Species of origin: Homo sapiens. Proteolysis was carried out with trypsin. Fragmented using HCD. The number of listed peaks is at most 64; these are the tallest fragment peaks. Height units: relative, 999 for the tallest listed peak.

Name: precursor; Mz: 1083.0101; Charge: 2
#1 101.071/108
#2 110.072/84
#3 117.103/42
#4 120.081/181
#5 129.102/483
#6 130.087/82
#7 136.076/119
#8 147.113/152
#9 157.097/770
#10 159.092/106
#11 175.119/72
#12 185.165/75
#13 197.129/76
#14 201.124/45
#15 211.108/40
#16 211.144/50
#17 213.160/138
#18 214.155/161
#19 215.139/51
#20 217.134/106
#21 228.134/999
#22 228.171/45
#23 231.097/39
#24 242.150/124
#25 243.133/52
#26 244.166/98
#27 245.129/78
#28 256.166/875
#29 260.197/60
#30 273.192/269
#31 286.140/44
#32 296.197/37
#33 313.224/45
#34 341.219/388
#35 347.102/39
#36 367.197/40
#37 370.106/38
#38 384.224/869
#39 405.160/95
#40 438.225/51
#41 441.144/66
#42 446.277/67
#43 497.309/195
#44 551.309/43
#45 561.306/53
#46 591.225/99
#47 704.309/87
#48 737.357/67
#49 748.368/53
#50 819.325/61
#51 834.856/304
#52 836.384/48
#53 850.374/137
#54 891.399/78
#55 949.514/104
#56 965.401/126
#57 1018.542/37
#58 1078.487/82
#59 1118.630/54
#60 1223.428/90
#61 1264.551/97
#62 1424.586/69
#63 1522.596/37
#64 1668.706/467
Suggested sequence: (+43.01)-IVQIPFC(+57.02)GEIDC(+57.02)EDWIK - near certain
PTMs: carbamylation on the N-terminus, carbamidomethylation on C7 and carbamidomethylation on C12 | Elemental formula: C96H145N23O30S2 | Calculated monoisotopic mass: 2163.9969 Da | Intensity explained: 80% | Protein's organism: Homo sapiens | Precursor neutral mass: 2164.006 Da | Order taken from the database: P5-F6, G8-E9, C12-E13
Labelled peaks: y1 (147.113) | y2 (260.197) | y3 (446.277) | y4 (561.306) | y6 (850.374) | y7 (965.401) | y8 (1078.487) | y10 (1264.551) | y11 (1424.586) | y13 (1668.706) | y13++ (834.856) | y14++ (891.399) | b1 (157.097) | b2 (256.166) | b3 (384.224) | b4 (497.309) | y1-NH3 (130.087) | b3-NH3 (367.197) | a1 (129.102) | a2 (228.171) | IP internal (211.144) | QI-CO internal (214.155) | EI-CO internal (215.139) | PF-CO internal (217.134) | VQ internal (228.134) | QI internal (242.150) | EI internal (243.133) | PF internal (245.129) | VQI internal (341.219) | C(+57.02)GE internal (347.102) | PFC(+57.02) internal (405.160) | PFC(+57.02)GE internal (591.225) | PFC(+57.02)GEI internal (704.309) | Q immonium (101.071) | F immonium (120.081) | W immonium (159.092)